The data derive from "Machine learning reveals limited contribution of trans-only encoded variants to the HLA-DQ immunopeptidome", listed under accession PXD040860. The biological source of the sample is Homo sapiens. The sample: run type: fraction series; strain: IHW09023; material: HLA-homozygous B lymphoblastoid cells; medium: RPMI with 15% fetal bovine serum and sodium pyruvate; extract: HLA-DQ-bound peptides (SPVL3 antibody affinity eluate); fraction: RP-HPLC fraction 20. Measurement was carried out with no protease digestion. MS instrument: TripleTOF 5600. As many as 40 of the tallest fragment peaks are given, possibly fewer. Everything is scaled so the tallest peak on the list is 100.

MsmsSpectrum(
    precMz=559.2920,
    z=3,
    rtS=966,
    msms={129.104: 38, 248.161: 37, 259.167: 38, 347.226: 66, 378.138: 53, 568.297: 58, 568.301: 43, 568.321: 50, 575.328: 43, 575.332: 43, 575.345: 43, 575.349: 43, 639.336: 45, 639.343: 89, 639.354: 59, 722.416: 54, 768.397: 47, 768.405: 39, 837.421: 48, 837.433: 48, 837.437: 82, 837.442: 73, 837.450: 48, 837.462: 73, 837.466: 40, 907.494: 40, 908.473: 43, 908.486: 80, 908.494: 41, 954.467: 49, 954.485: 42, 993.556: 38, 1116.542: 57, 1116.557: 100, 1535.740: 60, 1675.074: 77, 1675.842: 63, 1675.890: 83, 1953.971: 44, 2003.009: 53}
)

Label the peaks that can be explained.
248.161 y2 +TK; 347.226 y3 +V; 575.345 y5 +DI; 722.416 y6 +F; 837.437 y7 +D; 908.473 y8 +A; 568.301 b6; 639.343 b7 +A; 768.397 b8 +E; 954.467 b10 +AD; 129.104 y1-H2O

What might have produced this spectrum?
KPSPSAAEADFDIVTK
Confidence: 99%

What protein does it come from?
Tax1-binding protein 1 (TAX1BP1, Q86VP1), residues 506 to 521.

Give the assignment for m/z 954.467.
m/z 954.467 is identified as b10, representing the first 10 residues (KPSPSAAEAD), charge 1+.

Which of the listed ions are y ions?
y2, y3, y5, y6, y7 and y8.

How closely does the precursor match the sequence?
The calculated value is m/z 559.2894, and the resulting error is +4.6 ppm.